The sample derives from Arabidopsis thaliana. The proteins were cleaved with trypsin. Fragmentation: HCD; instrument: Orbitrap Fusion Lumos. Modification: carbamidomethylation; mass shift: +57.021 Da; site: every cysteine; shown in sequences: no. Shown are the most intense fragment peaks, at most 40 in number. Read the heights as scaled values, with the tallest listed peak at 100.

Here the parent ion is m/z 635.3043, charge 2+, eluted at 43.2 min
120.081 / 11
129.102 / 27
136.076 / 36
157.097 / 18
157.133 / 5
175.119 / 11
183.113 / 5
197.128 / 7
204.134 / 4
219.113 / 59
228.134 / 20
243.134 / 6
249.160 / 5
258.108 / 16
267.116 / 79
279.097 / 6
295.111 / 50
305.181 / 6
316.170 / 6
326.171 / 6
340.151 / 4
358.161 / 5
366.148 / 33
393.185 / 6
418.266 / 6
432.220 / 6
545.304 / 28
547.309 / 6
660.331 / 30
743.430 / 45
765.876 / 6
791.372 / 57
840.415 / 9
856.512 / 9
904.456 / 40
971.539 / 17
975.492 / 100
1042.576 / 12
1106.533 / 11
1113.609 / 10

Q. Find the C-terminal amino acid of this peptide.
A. The residue is arginine (R).

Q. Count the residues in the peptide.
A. The peptide is 10 residues long.

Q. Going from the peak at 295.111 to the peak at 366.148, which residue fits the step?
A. The interval measures 71.037 and matches alanine (A), residue mass 71.037.

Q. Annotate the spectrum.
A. 136.076 is Y immonium | 175.119 is y(1) | 258.108 is QE internal | 267.116 is a(2) | 295.111 is b(2) | 316.170 is MAL internal | 366.148 is b(3) | 432.220 is y(3) | 545.304 is y(4) | 660.331 is y(5) | 791.372 is y(6) | 904.456 is y(7) | 975.492 is y(8) | 1106.533 is y(9)

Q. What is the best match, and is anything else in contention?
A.
  YMALMDLQER, probability 0.99
Probable co-eluting peptide: GVAADLPVELTGK/2 at m/z 635.36, with 157.097 is b(2) | 204.134 is y(2) | 228.134 is b(3) | 305.181 is y(3) | 418.266 is y(4) | 547.309 is y(5) | 743.430 is y(7) | 856.512 is y(8) | 971.539 is y(9) | 1042.576 is y(10) | 1113.609 is y(11)